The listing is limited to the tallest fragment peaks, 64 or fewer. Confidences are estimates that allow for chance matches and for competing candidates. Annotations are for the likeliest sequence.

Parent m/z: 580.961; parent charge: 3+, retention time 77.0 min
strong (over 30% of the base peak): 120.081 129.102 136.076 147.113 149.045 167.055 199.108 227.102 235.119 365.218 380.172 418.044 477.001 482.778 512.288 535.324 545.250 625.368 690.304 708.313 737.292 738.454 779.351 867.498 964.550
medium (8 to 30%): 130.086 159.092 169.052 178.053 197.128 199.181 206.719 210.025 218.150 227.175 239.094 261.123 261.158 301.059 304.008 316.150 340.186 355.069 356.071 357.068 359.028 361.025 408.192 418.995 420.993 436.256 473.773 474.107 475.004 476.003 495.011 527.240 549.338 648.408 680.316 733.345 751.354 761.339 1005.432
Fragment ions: 737.29 is y6, 147.11 is y1, 535.32 is b6, 129.10 is y1-H2O, 648.41 is b7, 130.09 is y1-NH3, 197.13 is b2, 159.09 is Imm-W
Putative IDs:
1) VPPGALIQDICGDWEK (confidence 80%)
2) another sequence or form (confidence 20%)
Neutral mass: 1739.861 Da

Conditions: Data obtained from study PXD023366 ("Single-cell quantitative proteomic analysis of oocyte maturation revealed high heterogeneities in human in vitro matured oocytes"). Species: Homo sapiens. Experimental condition: material: oocyte (single cell); time: germinal vesicle stage; treatment: none (immature). For digestion, trypsin was used. Fragment spectra were generated by HCD and measured on Q Exactive HF.